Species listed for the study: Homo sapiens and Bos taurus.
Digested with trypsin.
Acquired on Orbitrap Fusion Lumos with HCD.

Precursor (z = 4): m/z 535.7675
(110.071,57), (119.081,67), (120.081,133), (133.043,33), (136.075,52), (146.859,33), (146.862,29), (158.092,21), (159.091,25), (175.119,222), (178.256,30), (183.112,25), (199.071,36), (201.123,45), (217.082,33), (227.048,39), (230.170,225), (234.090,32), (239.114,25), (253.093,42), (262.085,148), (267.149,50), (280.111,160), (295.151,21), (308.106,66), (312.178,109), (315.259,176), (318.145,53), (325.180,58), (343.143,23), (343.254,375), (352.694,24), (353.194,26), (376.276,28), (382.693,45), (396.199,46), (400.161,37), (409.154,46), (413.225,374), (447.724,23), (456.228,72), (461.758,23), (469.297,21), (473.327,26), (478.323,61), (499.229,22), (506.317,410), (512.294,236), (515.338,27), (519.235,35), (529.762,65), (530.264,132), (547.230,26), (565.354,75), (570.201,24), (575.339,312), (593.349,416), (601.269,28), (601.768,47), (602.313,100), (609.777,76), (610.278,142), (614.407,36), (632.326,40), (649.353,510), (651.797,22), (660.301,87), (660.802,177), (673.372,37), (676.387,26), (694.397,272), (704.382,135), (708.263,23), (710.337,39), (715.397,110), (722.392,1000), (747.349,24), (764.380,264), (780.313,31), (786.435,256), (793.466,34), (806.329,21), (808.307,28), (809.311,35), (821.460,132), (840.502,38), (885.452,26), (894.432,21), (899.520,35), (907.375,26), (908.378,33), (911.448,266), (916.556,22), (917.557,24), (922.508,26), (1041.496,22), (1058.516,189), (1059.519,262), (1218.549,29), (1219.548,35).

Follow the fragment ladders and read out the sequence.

Charge 4+ and m/z 535.7675 put the neutral mass of the precursor at 2139.041 Da.

y series, C-terminal residue first, counted from water plus a proton (19.018):
y1 175.119: +156.101 = R
y2 312.178: +137.059 = H
y3 413.225: +101.047 = T
y4 512.294: +99.069 = V
y5 649.353: +137.059 = H
y6 764.380: +115.027 = D
y7 911.448: +147.068 = F
y8 1058.516: +147.068 = F
y9 1218.549: +160.033 = C(+57.02)
Going from the last y ion to the whole peptide (MH+): 921.50 = a stretch of undetermined residues

The b series goes from the N-terminus, and its starting value is a proton (1.007):
b1 343.254: +342.247 = L/I with the terminal +229.16
b2 506.317: +163.063 = Y
b3 593.349: +87.032 = S
b4 722.392: +129.043 = E
b5 821.460: +99.068 = V
b6 922.508: +101.048 = T

matched_peptide = (+229.16)-IYSEVTC(+57.02)FFDHVTHR; calculated_mass = 2139.041 Da. These steps cannot tell L from I.

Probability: 99%
Interpreted peaks:
mz,ion
722.392,b4+
649.353,y5+
593.349,b3+
506.317,b2+
343.254,b1+
413.225,y3+
575.339,b3-H2O+
694.397,a4+
911.448,y7+
764.380,y6+
512.294,y4+
230.170,intact tag
175.119,y1+
1058.516,y8+
315.259,a1+
280.111,int C(+57.02)F-CO
262.085,int TC(+57.02)
704.382,b4-H2O+
120.081,imm(F)
821.460,b5+
312.178,y2+
660.301,y10++
609.777,y9++
565.354,a3+
456.228,y7++
308.106,int C(+57.02)F
529.762,y8++
478.323,a2+
325.180,y5++
110.071,imm(H)
136.075,imm(Y)
396.199,y3-NH3+
409.154,int TC(+57.02)F
201.123,int VT
382.693,y6++
253.093,int DH
632.326,y5-NH3+
400.161,int FDH
199.071,int SE-H2O
1219.548,y9+ isotope
793.466,a5+
217.082,int SE
133.043,imm(C(cam))
234.090,int TC(+57.02)-CO
1218.549,y9+
601.269,y9-NH3++
922.508,b6+
547.230,int FFDH
239.114,int TH
183.112,int VT-H2O
570.201,int C(+57.02)FFD
747.349,y6-NH3+
1041.496,y8-NH3+
499.229,int FDHV
295.151,y2-NH3+
158.092,y1-NH3+